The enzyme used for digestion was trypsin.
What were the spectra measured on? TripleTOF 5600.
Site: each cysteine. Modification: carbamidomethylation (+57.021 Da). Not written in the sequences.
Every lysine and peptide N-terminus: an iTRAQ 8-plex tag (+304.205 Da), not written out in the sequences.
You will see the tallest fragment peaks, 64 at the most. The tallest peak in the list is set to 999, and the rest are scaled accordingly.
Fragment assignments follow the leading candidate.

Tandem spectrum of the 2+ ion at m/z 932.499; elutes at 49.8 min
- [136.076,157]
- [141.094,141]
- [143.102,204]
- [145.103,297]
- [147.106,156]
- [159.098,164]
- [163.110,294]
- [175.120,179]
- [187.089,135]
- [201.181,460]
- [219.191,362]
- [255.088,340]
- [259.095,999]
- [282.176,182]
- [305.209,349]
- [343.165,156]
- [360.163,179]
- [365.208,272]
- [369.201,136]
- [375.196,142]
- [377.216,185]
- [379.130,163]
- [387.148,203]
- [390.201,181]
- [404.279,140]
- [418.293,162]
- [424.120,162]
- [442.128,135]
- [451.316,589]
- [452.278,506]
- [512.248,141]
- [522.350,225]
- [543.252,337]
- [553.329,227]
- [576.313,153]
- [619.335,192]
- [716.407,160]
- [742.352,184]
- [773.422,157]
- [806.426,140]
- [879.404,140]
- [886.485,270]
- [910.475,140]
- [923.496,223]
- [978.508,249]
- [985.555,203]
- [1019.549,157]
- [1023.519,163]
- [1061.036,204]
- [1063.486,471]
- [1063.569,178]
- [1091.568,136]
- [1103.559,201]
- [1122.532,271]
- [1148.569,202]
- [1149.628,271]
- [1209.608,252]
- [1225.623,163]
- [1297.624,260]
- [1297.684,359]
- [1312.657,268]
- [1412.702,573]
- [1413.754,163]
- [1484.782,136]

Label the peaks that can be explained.
175.120 y(1) +R; 377.216 y(3) +TT; 619.335 y(5) +EI; 978.508 y(8) +VME; 1091.568 y(9) +L; 1412.702 y(12) +TYG; 452.278 b(1) +F; 553.329 b(2) +T; 773.422 b(4) +YG; 886.485 b(5) +L; 985.555 b(6) +V; 923.496 precursor-H2O++; 136.076 imm Y; 305.209 intact tag

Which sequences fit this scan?
FTYGLVMEEITTR (0.99)

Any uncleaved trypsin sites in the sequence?
Zero.

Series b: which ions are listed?
b1, b2, b4, b5 and b6.